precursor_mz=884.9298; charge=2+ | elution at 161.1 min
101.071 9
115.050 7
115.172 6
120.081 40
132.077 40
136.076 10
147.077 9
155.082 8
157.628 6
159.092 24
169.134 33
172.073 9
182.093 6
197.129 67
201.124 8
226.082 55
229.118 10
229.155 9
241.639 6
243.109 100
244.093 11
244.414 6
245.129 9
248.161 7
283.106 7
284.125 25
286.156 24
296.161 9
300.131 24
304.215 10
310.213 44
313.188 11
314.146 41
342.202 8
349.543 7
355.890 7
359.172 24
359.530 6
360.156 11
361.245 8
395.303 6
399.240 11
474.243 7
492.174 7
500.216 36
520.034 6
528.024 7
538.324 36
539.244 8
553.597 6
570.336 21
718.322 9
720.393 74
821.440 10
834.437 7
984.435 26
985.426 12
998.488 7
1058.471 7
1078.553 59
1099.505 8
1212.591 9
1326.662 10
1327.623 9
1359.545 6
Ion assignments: 248.161 [y2 +TK], 361.245 [y3 +L], 720.393 [y6 +PFD], 834.437 [y7 +N], 1078.553 [y9 +PF], 1326.662 [y11 +TF], 243.109 [b2 +NQ], 314.146 [b3 +A], 226.082 [b2-NH3], 359.172 [int(PFN)], 360.156 [int(PFD)], 718.322 [int(PFNPFD)], 101.071 [immonium Q], 120.081 [immonium F]
Top hit: NQAETFPFNPFDLTK (confidence 99%)
Modifications: none; Chemical formula: C82H117N19O25; Calculated monoisotopic mass: 1767.8468 Da; Backbone bonds with an ion: 8 of 14; Protein's organism: Homo sapiens; Peptide ends: one end was not made by the enzyme; Residues the ladder does not order: N1-Q2, T5-F6, P7-F8, P10-D12, T14-K15

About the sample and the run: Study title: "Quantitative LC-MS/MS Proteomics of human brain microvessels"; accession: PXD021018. Sample organism: Homo sapiens. Experimental condition: material: brain microvessels; extract: tryptic peptides (FASP). The enzyme used for digestion was trypsin. Instrument used: Q Exactive HF. Fragmentation used: HCD.